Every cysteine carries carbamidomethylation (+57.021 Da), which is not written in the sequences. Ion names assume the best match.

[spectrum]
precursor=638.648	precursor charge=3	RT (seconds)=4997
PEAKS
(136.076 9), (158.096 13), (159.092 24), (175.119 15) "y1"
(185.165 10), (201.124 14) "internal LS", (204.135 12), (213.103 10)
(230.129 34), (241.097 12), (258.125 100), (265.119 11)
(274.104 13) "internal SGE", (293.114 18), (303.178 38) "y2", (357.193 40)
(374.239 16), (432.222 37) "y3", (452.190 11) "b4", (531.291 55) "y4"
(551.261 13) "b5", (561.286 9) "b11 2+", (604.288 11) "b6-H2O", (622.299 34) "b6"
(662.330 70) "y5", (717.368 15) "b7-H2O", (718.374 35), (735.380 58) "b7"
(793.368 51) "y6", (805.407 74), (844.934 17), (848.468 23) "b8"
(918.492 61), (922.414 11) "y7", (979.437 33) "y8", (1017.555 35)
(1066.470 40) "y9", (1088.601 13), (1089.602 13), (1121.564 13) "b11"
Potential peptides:
1) EGHQVALLSGEMMVEQR, secure
Modifications: none; Backbone bonds with an ion: 13 of 16; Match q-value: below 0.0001; Observed mass: 1912.922 Da

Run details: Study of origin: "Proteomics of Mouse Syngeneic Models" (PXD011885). Taxonomy: Mus musculus. Peptides were produced with trypsin as the protease. The instrument was Q Exactive, and the fragmentation method was HCD.